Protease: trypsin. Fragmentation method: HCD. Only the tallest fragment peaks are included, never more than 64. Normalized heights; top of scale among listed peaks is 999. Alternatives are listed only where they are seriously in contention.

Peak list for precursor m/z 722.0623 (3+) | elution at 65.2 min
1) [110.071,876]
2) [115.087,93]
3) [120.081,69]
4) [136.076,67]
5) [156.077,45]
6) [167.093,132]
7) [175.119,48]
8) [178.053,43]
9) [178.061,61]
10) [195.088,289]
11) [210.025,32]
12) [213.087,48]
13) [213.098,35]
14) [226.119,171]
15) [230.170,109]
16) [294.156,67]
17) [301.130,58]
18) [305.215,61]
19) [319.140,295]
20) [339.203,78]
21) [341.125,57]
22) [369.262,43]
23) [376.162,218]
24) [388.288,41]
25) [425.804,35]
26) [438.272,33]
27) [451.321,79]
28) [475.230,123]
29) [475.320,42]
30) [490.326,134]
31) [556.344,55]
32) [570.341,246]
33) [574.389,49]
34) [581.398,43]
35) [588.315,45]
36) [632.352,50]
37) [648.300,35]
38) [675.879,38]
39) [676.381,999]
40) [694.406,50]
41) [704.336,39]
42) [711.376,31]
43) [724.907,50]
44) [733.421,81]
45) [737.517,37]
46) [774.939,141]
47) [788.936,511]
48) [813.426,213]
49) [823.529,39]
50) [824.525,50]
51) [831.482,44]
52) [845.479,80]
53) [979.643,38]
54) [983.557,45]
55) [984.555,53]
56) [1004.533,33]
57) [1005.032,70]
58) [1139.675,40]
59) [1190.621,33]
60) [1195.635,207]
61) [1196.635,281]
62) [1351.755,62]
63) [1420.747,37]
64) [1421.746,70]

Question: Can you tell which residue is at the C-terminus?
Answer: Tyrosine (Y).

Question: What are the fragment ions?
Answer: 676.381 [b6²⁺]; 110.071 [H immonium]; 788.936 [b8²⁺]; 319.140 [y2]; 195.088 [int. GH]; 570.341 [b4²⁺]; 376.162 [y3]; 813.426 [y7]; 226.119 [int. PQ]; 490.326 [b3²⁺]; 167.093 [int. GH-CO]; 475.230 [y4]; 845.479 [b9²⁺]; 339.203 [int. PQI]; 294.156 [int. VGH]; 136.076 [Y immonium]; 1351.755 [b6]; 305.215 [intact tag]; 301.130 [y2-H2O]; 724.907 [b7²⁺]; 632.352 [int. PQIVGH]; 213.087 [int. PD]; 588.315 [y5]; 369.262 [b1²⁺]; 1139.675 [b4]; 979.643 [b3]; 737.517 [b1]; 425.804 [b2²⁺]; 438.272 [int. PQIV]

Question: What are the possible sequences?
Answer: [TMTpro]-K[TMTpro]LEC[Carbamidomethyl]PDPQIVGHY
How sure: confident

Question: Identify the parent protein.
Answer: Protein unc-13 homolog A (Unc13a, Q4KUS2, Mus musculus), residues 1214 to 1226.

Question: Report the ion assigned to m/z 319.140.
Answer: The ion observed at m/z 319.140 is y2. It represents the last 2 residues (HY), charge 1+.